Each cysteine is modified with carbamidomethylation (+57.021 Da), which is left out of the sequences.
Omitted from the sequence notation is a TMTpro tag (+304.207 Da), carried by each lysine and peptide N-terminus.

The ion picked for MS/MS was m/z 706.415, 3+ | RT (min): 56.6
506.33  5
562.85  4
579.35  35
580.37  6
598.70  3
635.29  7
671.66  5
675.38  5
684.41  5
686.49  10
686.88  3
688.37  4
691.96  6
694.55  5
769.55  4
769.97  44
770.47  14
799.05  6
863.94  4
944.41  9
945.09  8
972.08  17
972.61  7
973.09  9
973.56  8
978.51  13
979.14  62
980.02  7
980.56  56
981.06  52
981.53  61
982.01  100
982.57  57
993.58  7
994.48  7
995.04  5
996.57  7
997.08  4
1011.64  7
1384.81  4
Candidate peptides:
#1 SENVTSALKPHGIR 99%
Modified residues: only the fixed ones; Chemical formula: C80[13C]14H159N23[15N]4O27; Bonds covered: 7 of 13; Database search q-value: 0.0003; Protein match: TraB protein (KY5_2571, A0A291Q7A6); Location: 701-714; Observed mass: 2116.223 Da; Stretches of unproven order: S1-E2, V4-S6, P10-I13
Matched peaks: 506.33 (y6^2), 562.85 (y7^2), 579.35 (y5), 580.37 (y5 M+1), 598.70 (y8^2), 635.29 (b3), 769.97 (b9^2), 799.05 (y12^2), 972.08 (b13^2), 1011.64 (y6)

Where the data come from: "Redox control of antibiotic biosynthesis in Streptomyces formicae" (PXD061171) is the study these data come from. Organism(s): Streptomyces formicae. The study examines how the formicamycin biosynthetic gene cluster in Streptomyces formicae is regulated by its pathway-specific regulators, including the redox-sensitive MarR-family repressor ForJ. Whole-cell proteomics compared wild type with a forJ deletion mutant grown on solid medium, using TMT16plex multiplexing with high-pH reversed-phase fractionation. Recorded for this sample: material: whole-cell biomass; medium: SFM agar; time: 5 days growth. Protease: trypsin. Instrument = Orbitrap Eclipse; fragmentation = CID. Fragment masses are of low resolution, good to about 0.5 m/z.